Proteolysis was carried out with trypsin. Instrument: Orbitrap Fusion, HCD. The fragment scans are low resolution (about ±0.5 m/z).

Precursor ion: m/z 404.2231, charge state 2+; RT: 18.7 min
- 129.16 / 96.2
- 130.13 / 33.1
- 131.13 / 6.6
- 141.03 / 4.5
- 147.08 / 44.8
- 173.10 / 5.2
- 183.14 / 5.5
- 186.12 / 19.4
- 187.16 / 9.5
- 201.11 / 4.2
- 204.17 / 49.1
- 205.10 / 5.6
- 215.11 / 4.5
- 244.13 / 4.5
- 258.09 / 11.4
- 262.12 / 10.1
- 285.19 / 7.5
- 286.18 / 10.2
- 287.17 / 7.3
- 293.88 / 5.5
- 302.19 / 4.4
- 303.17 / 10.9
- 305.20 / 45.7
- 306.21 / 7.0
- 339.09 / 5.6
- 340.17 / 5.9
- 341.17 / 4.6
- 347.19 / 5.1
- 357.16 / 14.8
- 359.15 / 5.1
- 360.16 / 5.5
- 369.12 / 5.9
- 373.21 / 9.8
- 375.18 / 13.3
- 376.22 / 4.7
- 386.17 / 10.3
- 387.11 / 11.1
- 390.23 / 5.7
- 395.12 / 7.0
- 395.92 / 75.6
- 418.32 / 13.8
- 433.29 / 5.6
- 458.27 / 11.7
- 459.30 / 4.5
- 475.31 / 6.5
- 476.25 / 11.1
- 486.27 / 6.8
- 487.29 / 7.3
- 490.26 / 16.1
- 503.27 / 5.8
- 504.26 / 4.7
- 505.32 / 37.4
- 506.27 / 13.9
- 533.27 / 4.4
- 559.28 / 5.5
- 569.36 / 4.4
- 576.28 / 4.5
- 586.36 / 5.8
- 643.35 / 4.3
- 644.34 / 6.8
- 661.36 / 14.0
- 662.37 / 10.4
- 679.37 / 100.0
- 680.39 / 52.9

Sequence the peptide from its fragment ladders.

The 2+ precursor at m/z 404.2231 corresponds to a neutral mass of 806.432 Da.

Here is the y series, read from the C-terminus and starting from water plus a proton (19.018):
y1 147.08: +128.06 = K/Q
y2 204.17: +57.09 = G
y3 305.20: +101.03 = T
y4 418.32: +113.12 = L/I
y5 505.32: +87.00 = S
y(n) 679.37: +174.05 = possibly S + S
MH+ exceeds the last y ion by 128.07, corresponding to K/Q

b fragments, read from the N-terminus, starting with one proton (1.007):
b(n) 303.17: +302.16 = an unresolved gap
b(n) 390.23: +87.06 = S
b(n) 503.27: +113.04 = L/I
b(n) 661.36: +158.09 = a gap that could be A + S, or G + T
Last b ion to whole peptide (MH+, less water): 128.07 = K/Q

Putting the steps together: (K/Q)[gap 174.05]SLTG(K/Q). This is not a full sequence. Leu and Ile weigh the same, so both are written L.

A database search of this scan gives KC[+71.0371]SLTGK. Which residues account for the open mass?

174.05 = C[+71.0371] (calculated 174.046)
The whole peptide comes to 806.432 Da, against 806.432 measured.

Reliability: probable, 90%
Fragment annotation:
147.08 y1
204.17 y2
305.20 y3
418.32 y4
505.32 y5
679.37 y6
303.17 b2
390.23 b3
503.27 b4
661.36 b6
129.16 y1-H2O
186.12 y2-H2O
487.29 y5-H2O
285.19 b2-H2O
286.18 b2-NH3
373.21 b3-NH3
486.27 b4-NH3
586.36 b5-H2O
643.35 b6-H2O
644.34 b6-NH3
475.31 a4
506.27 y5 13C
680.39 y6 13C